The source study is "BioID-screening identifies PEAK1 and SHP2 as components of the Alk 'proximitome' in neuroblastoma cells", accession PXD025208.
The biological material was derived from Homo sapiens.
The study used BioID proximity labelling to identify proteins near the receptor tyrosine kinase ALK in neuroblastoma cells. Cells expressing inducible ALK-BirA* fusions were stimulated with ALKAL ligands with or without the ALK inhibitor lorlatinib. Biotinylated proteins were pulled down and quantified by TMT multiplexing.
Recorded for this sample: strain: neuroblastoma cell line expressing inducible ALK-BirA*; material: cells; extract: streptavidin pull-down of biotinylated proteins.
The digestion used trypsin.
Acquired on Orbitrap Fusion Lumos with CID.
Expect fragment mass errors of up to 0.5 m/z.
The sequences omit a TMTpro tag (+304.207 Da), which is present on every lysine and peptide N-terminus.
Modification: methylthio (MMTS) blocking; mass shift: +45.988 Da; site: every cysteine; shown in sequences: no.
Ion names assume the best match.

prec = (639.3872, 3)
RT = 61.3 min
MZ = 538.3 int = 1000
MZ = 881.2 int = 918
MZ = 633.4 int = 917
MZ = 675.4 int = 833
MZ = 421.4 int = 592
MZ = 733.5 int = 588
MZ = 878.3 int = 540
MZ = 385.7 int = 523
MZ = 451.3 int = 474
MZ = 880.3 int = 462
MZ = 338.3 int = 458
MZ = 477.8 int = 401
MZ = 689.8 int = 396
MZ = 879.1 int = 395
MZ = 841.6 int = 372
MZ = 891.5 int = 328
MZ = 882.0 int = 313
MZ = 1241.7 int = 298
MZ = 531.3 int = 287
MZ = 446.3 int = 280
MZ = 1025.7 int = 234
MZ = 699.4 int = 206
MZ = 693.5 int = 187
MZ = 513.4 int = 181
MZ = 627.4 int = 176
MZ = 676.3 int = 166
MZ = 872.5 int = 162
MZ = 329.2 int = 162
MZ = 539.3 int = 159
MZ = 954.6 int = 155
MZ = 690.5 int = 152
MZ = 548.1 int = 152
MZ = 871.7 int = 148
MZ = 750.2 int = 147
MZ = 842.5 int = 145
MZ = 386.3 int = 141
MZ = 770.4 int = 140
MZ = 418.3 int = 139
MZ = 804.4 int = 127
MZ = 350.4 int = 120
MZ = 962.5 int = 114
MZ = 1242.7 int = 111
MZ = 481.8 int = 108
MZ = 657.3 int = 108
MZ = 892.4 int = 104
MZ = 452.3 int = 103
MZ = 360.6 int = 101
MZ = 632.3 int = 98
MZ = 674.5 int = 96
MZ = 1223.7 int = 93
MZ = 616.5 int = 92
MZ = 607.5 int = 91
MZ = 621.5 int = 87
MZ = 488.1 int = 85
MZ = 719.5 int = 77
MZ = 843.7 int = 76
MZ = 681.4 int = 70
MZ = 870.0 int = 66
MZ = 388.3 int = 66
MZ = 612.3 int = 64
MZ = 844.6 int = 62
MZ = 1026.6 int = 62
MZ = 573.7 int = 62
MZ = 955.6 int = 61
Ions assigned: y2+ at 538.3; parent-H2O+++ at 633.4; y3+ at 675.4; b6++ at 421.4; b12++ at 733.5; y1+ at 451.3; y3++ at 338.3; b7++ at 477.8; b11++ at 689.8; b6+ at 841.6; y5+ at 891.5; b10+ at 1241.7; b2+ at 531.3; y5++ at 446.3; b8+ at 1025.7; b4+ at 699.4; y11++ at 693.5; b8++ or b2-H2O+ at 513.4; y3+ isotope at 676.3; y2+ isotope at 539.3; b7+ at 954.6; y12++ at 750.2; b6+ isotope at 842.5; b5+ at 770.4; b1+ at 418.3; y4+ at 804.4; b4++ at 350.4; y6+ at 962.5; b10+ isotope at 1242.7; y6++ at 481.8; y3-H2O+ at 657.3; y5+ isotope at 892.4; y1+ isotope at 452.3; b10-H2O+ at 1223.7; b10++ at 621.5; b10-H2O++ at 612.3; b8+ isotope at 1026.6; y8++ at 573.7; b7+ isotope at 955.6
Interpretation: ILPAAALASEHSK - firm, 99%
Modified residues: only the fixed ones
Calculated mass: 1915.1388 Da
Share of listed intensity explained: 67%
Bonds covered: 11 of 12
Protein: E3 ubiquitin-protein ligase RBBP6 (RBBP6, Q7Z6E9)
Position in protein: 436-448
Organism: Homo sapiens
Measured neutral mass: 1915.140 Da
Order not fixed by the main ion series: P3-A4